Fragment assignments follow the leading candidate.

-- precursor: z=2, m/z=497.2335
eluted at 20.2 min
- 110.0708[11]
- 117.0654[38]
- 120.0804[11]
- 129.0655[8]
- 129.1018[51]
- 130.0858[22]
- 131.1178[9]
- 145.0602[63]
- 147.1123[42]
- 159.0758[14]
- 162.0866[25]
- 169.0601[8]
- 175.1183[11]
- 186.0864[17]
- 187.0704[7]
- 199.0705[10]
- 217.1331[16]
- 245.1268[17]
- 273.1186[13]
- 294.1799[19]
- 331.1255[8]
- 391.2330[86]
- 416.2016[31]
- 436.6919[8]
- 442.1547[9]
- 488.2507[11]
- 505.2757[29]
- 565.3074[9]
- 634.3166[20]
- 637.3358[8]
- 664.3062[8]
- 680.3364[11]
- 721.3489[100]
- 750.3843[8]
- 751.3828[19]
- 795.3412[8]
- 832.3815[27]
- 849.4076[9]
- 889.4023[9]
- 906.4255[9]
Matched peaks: y1 +K 147.1123 | y2 +F 294.1799 | y3 +P 391.2330 | y4 +N 505.2757 | y5 +E 634.3166 | y6 +S 721.3489 | y7 +Q 849.4076 | y8 +G 906.4255 | b2 +SG 145.0602 | b3 +Q 273.1186 | y1-H2O 129.1018 | y1-NH3 130.0858 | y4-NH3 488.2507 | y7-NH3 832.3815 | y7-H2O^2+ 416.2016 | y8-NH3 889.4023 | a2 117.0654 | a3 245.1268 | internal GQ 186.0864 | internal SEN 331.1255 | F immonium 120.0804
Top hit: SGQSENPFK (99%)
Modifications: none; Precursor error: -3.9 ppm; Explained intensity: 75%; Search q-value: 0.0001; Order not fixed by the main ion series: none

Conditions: Proteins were subjected to digestion with trypsin. The fragmentation method was HCD, and the measurements were made on Orbitrap Exploris 480.